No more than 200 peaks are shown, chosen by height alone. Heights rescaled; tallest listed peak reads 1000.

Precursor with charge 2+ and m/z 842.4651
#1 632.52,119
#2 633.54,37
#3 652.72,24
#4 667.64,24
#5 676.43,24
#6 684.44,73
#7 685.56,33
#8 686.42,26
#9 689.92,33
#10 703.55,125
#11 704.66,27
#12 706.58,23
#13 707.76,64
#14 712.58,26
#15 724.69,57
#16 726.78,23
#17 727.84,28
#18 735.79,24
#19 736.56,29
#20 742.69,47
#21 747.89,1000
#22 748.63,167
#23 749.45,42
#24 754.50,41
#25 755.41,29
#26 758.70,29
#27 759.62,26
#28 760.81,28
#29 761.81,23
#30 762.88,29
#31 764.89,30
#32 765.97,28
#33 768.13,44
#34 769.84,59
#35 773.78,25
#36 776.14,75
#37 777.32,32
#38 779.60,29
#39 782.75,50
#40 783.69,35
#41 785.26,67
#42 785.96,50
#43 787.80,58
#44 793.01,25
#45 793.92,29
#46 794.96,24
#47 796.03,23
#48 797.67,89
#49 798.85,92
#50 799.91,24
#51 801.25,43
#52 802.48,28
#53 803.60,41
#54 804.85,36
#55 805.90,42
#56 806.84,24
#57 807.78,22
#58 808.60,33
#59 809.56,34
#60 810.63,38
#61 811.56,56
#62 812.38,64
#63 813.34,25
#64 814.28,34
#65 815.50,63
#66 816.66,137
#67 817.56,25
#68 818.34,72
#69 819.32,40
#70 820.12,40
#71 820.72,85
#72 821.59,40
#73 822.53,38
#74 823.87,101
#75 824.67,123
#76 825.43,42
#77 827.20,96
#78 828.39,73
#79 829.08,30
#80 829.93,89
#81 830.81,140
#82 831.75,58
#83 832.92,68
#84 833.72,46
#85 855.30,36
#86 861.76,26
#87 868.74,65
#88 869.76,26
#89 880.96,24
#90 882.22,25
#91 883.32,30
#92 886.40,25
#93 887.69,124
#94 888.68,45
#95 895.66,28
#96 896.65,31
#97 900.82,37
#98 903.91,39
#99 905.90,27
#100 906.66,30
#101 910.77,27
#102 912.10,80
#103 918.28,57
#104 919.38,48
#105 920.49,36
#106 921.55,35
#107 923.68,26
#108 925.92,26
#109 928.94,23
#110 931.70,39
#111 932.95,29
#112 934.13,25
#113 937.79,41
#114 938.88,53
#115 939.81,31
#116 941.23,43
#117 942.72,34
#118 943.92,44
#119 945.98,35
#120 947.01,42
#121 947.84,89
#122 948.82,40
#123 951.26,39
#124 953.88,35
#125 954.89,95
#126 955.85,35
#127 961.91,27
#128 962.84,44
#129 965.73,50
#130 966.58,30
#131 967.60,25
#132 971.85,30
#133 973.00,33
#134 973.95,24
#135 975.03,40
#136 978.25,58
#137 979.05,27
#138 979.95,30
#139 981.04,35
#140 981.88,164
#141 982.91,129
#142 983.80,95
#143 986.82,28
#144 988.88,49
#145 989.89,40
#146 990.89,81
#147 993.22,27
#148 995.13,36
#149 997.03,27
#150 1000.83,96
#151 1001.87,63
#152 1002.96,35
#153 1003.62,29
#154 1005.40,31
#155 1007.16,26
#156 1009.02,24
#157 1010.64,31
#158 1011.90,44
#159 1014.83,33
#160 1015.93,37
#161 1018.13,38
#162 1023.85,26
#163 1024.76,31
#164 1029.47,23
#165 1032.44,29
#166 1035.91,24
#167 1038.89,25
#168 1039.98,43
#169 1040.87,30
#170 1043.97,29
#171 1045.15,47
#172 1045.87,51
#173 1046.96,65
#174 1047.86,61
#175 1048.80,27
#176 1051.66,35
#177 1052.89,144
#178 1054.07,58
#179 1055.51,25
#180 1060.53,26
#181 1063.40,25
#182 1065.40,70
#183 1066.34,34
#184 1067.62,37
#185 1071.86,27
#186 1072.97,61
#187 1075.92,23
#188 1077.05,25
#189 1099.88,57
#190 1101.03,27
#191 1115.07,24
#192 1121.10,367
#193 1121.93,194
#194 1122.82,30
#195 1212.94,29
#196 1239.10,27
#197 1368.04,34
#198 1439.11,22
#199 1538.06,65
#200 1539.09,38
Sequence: EEAAALVLALADAEAVK (probable, 90%)
Formula: C74H126N18O26; Mass error: +3.9 ppm; Intensity explained: 15%; Backbone bonds with an ion: 7 of 16; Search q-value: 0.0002
Interpreted peaks: 632.52 -> y6, 633.54 -> y6 M+1, 703.55 -> y7, 704.66 -> y7 M+1, 779.60 -> b8-H2O, 797.67 -> b8, 816.66 -> y8, 817.56 -> y8 M+1, 868.74 -> b9, 887.69 -> y9, 888.68 -> y9 M+1, 981.88 -> b10, 982.91 -> b10 M+1, 1000.83 -> y10, 1001.87 -> y10 M+1, 1052.89 -> b11, 1054.07 -> b11 M+1, 1099.88 -> y11, 1101.03 -> y11 M+1, 1212.94 -> y12

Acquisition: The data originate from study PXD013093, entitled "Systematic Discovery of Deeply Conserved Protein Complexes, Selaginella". Sampled organism(s): Selaginella moellendorffii. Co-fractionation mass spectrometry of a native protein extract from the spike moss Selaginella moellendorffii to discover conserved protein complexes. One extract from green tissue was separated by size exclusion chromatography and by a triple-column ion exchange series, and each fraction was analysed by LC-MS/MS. Conditions of this sample: run type: fraction series; material: green tissue; extract: native protein extract, size exclusion chromatography; fraction: SEC fraction 23. The peptides come from proteins digested with trypsin. Spectrometer: Orbitrap Fusion Lumos. Low-resolution MS/MS; allow 0.5 m/z on fragment masses.